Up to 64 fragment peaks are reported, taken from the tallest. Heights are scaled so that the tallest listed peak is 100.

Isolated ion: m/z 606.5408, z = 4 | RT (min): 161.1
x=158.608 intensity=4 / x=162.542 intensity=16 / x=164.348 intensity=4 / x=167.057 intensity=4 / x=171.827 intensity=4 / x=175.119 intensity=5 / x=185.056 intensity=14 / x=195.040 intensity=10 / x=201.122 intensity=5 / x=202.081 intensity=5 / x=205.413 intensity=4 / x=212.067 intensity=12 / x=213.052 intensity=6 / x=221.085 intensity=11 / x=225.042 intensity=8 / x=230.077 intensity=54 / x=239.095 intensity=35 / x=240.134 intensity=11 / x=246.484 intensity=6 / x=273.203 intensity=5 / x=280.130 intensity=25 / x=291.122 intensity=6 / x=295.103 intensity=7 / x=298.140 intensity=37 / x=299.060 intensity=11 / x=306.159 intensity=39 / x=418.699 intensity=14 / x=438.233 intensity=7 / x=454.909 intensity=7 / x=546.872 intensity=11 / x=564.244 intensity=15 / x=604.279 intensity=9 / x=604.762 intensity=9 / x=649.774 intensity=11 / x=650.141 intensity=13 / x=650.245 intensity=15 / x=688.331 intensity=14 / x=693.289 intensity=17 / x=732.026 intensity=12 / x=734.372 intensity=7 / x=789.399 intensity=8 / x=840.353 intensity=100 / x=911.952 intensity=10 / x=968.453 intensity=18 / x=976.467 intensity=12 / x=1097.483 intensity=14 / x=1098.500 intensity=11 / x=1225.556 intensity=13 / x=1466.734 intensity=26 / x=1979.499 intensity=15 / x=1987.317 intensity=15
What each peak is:
ion	m/z
y1	175.119
y2	306.159
y4	564.244
y5	693.289
y6	840.353
y7	968.453
y8	1097.483
y9	1225.556
y11	1466.734
y14++	911.952
y15++	976.467
y17+++	732.026
b2	230.077
y9-H2O++	604.279
y9-NH3++	604.762
b2-H2O	212.067
b2-NH3	213.052
a2	202.081
Rank 1: DNIEEDLQKLQEKFEEEMR
Probability: 0.99
Modifications: none
Error: +0.8 ppm
Bonds covered: 12 of 18
Measured neutral mass: 2422.134 Da

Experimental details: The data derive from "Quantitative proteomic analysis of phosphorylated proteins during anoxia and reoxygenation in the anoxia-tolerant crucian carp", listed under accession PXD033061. Derived from Carassius carassius. Brain tissue lysed, acetone-precipitated, reduced, alkylated and trypsin-digested; phosphopeptides enriched on TiO2; nano-LC C18 50 cm, 180 min gradient; Q Exactive data-dependent top-10 HCD, label-free quantitation. Sample details: material: brain; extract: phosphopeptides (TiO2 enrichment). Digestion of the proteins employed trypsin. The data come from Q Exactive.